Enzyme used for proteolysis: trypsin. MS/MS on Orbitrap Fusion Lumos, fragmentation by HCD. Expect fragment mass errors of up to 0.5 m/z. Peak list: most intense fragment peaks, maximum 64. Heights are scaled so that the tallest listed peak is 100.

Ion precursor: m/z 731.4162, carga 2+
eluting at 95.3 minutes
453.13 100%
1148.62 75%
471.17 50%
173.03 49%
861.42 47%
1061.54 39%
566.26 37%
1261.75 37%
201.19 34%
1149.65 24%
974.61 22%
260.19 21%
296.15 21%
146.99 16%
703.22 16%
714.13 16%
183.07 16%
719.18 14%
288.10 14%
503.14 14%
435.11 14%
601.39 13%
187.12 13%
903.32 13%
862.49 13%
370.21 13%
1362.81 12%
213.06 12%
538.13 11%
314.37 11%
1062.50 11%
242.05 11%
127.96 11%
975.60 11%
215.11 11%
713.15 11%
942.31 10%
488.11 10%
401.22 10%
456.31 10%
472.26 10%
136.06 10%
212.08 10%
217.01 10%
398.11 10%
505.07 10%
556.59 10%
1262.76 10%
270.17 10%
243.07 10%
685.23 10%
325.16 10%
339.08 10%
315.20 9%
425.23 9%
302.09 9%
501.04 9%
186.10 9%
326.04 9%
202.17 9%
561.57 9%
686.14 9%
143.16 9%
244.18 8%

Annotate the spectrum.
y(1) 146.99, y(2) 260.19, y(8) 974.61, y(9) 1061.54, y(10) 1148.62, y(11) 1261.75, y(12) 1362.81, b(2) 201.19, b(4) 401.22, b(2)-18 183.07, b(3)-18 296.15, a(2) 173.03, y(5) or b(6) 601.39, y(7) or b(8) 861.42, y(8) isotope 975.60, y(9) isotope 1062.50, y(10) isotope 1149.65, y(11) isotope 1262.76

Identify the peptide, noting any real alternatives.
VTLSSLMEELVLK (firm)

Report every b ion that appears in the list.
b2 and b4.

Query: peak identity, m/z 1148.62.
The identity of the m/z 1148.62 peak is y(10): the last 10 residues (SSLMEELVLK), charge 1+.

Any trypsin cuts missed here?
No, none.

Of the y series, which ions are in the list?
y1, y2, y8, y9, y10, y11 and y12.